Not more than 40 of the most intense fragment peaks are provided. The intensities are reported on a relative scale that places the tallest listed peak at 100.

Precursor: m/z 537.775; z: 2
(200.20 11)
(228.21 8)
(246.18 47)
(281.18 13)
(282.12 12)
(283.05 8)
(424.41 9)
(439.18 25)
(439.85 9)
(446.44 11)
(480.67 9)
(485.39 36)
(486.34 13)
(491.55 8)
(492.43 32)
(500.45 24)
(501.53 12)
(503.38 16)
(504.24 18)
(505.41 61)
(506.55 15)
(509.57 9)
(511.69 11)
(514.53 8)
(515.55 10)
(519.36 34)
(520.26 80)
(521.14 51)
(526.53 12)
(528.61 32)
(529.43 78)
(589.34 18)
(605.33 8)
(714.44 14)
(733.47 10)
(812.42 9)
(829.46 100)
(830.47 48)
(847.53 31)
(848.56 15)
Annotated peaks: y2 +VK = 246.18; y5 +EDD = 605.33; y6 +K = 733.47; y7 +N = 847.53; y7++ = 424.41; b2 +NI = 228.21; b6 = 714.44; b7 +D = 829.46; b7-NH3 = 812.42; a2 = 200.20; prec-H2O++ = 528.61; b7 iso1 = 830.47; y7 iso1 = 848.56
Interpretation: NINKEDDVK
Probability: 99%
Lower-ranked matches: none close
Modified residues: none | Molecular formula: C44H75N13O18 | Monoisotopic mass: 1073.5353 Da | Bond coverage: 5 of 8 | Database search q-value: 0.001 | Observed mass: 1073.535 Da

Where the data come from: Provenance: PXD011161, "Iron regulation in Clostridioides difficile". The sample material stems from Clostridioides difficile 050-P50-2011. Experimental condition: material: cells (cytoplasmic proteome); genotype: wild type; treatment: high iron; dose: 15 µM iron; time: exponential growth phase; medium: Clostridium difficile minimal medium (CDMM). Proteolytic enzyme: trypsin. MS instrument: LTQ Orbitrap Elite | fragmentation: CID. Fragments were measured at unit resolution, so match them within 0.5 m/z.